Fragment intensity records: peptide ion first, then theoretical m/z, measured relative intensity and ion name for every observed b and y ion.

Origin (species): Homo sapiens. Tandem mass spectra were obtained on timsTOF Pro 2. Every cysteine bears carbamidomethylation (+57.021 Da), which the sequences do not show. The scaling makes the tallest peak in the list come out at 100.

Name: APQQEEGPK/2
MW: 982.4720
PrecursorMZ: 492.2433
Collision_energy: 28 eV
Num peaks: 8
297.156 11 b3
301.187 26 y3
425.214 28 b4
430.230 47 y4
559.272 20 y5
687.331 100 y6
815.389 58 y7
912.442 20 y8

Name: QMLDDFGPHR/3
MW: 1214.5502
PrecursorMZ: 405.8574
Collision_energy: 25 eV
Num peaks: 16
233.630 18 y4++
260.106 24 b2
307.164 23 y5++
312.178 32 y2
364.677 22 y6++
373.190 8 b3
409.231 35 y3
422.191 15 y7++
466.252 100 y4
478.733 36 y8++
488.217 4 b4
544.253 9 y9++
603.244 4 b5
613.320 40 y5
728.347 9 y6
843.374 30 y7

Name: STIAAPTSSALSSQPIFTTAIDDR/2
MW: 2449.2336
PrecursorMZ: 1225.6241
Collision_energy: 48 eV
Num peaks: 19
290.146 48 y2
302.171 24 b3
373.208 72 b4
405.173 40 y3
444.245 100 b5
518.257 23 y4
589.294 39 y5
642.346 37 b7
690.342 43 y6
729.378 33 b8
791.389 23 y7
816.410 22 b9
887.447 21 b10
938.458 39 y8
1000.531 36 b11
1051.542 20 y9
1087.563 10 b12
1148.595 31 y10
1302.654 10 b14

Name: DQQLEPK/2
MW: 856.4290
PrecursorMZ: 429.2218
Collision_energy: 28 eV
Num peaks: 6
244.093 100 b2
244.166 75 y2
372.151 39 b3
373.208 79 y3
486.292 38 y4
614.351 51 y5

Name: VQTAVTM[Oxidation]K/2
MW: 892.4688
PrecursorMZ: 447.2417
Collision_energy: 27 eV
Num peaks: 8
228.134 46 b2
294.148 63 y2
395.196 68 y3
400.219 36 b4
494.264 65 y4
565.301 63 y5
666.349 100 y6
794.408 27 y7

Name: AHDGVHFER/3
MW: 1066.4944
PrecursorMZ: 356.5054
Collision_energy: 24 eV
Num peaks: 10
294.648 73 y4++
304.162 45 y2
381.152 37 b4
430.206 100 y7++
451.230 73 y3
480.220 48 b5
588.289 49 y4
617.279 14 b6
744.379 69 y6
859.406 14 y7

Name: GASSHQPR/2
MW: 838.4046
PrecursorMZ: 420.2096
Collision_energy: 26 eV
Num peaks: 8
272.172 100 y2
400.230 72 y3
440.189 88 b5
537.289 86 y4
568.247 76 b6
624.321 50 y5
665.300 62 b7
711.353 68 y6

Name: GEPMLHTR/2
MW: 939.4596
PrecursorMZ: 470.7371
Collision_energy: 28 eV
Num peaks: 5
276.167 34 y2
413.226 50 y3
526.310 100 y4
657.350 39 y5
754.403 50 y6

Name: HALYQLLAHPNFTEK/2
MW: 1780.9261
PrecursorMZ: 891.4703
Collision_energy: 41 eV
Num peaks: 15
209.103 39 b2
276.155 100 y2
322.187 31 b3
377.203 43 y3
485.251 44 b4
524.271 60 y4
613.309 13 b5
726.393 43 b6
735.367 99 y6
839.477 12 b7
872.426 13 y7
910.515 14 b8
943.463 26 y8
1047.573 24 b9
1056.547 12 y9

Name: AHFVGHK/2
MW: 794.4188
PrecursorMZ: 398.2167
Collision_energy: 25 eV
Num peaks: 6
209.103 58 b2
341.193 52 y3
356.172 100 b3
440.262 96 y4
587.330 79 y5
724.389 44 y6

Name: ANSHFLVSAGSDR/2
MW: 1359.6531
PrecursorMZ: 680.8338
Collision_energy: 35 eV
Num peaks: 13
377.178 38 y3
410.178 50 b4
434.199 39 y4
505.237 77 y5
557.247 92 b5
592.269 100 y6
670.331 45 b6
691.337 57 y7
769.399 38 b7
804.421 90 y8
951.489 55 y9
1088.548 19 y10
1175.580 20 y11

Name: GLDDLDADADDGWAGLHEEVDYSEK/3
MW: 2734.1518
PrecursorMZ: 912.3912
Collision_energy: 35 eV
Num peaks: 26
286.140 60 b3
363.187 57 y3
401.167 97 b4
514.251 81 b5
526.251 49 y4
568.249 68 y9++
629.278 62 b6
653.302 33 y11++
688.820 100 y12++
700.315 57 b7
740.346 53 y6
810.370 58 y14++
815.342 42 b8
867.884 54 y15++
869.371 26 b17++
869.389 39 y7
886.379 26 b9
925.397 26 y16++
960.916 46 y17++
998.431 22 y8
1018.429 42 y18++
1053.948 47 y19++
1111.461 32 y20++
1168.004 68 y21++
1283.030 12 y23++
1305.596 11 y11

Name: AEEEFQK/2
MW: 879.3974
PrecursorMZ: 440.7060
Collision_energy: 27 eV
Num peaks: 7
275.171 50 y2
330.130 13 b3
422.240 26 y3
459.172 44 b4
551.282 100 y4
680.325 72 y5
809.368 64 y6